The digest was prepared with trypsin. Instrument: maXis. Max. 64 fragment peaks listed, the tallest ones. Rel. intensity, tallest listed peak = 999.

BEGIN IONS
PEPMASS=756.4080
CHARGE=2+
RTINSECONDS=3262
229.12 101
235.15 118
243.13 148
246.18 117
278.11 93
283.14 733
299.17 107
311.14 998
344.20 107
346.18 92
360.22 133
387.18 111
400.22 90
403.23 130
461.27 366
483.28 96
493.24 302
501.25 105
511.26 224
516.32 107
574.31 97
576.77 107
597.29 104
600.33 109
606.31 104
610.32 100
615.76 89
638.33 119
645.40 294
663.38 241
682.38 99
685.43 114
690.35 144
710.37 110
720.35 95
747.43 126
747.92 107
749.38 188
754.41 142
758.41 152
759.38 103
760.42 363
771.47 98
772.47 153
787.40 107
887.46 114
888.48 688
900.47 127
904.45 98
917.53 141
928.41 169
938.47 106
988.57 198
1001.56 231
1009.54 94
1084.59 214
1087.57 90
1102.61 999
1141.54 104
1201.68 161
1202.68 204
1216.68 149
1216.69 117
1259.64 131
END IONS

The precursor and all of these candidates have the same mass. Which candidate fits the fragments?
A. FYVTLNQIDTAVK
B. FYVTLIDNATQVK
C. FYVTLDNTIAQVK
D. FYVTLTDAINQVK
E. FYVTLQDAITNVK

The answer is E, FYVTLQDAITNVK. Looking at matched b and y ions, we get 7 for A, 7 for B, 7 for C, 7 for D and 12 for E.

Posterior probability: 99%
Matched peaks: y2 (246.18), a2 (283.14), b2 (311.14), y3 (360.22), int AITN (400.22), y4 (461.27), b4-H2O (493.24), b4 (511.26), y6 (645.40), y7 (760.42), y8 (888.48), b8 (938.47), y9 (1001.56), y10-H2O (1084.59), y10 (1102.61), y11 (1201.68), y11 iso1 (1202.68)